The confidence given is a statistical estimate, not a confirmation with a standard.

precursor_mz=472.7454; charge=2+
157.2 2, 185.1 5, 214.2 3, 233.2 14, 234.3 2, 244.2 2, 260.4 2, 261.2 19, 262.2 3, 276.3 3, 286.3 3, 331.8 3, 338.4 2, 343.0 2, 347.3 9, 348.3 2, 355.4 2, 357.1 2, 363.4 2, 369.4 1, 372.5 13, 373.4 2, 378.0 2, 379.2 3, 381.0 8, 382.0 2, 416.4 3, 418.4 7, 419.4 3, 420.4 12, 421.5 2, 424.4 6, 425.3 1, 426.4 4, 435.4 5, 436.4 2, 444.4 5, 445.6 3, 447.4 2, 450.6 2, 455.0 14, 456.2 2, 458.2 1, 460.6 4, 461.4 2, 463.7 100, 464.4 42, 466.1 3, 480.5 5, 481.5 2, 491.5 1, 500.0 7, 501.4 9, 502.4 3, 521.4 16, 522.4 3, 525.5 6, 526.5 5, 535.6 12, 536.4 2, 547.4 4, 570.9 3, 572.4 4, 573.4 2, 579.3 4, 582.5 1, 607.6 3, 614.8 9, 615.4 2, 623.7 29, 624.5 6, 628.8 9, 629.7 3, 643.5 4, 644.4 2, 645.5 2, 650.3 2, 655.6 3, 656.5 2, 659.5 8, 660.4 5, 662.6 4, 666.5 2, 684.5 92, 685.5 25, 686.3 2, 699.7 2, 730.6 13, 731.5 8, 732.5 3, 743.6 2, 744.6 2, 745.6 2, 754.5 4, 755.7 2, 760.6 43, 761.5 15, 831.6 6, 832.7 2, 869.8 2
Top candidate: IFYTGSTR
Match probability: 95%
Modified residues: none
Formula: C43H65N11O13
Share of listed intensity explained: 41%
Bond coverage: 6 of 7
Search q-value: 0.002
Fragment assignments:
233.2 a2
261.2 b2
276.3 y2
363.4 y3
420.4 y4
421.5 y4 M+1
424.4 b3
425.3 b3 M+1
463.7 precursor-H2O 2+
521.4 y5
522.4 y5 M+1
525.5 b4
684.5 y6
685.5 y6 M+1
831.6 y7
832.7 y7 M+1

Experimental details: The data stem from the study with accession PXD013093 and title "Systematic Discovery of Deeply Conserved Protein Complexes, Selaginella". Source organism: Selaginella moellendorffii. Experimental condition: run type: fraction series; material: green tissue; extract: native protein extract, size exclusion chromatography; fraction: SEC fraction 20. Digestion of the proteins employed trypsin. Data acquired on Orbitrap Fusion Lumos. Fragments were measured at unit resolution, so match them within 0.5 m/z.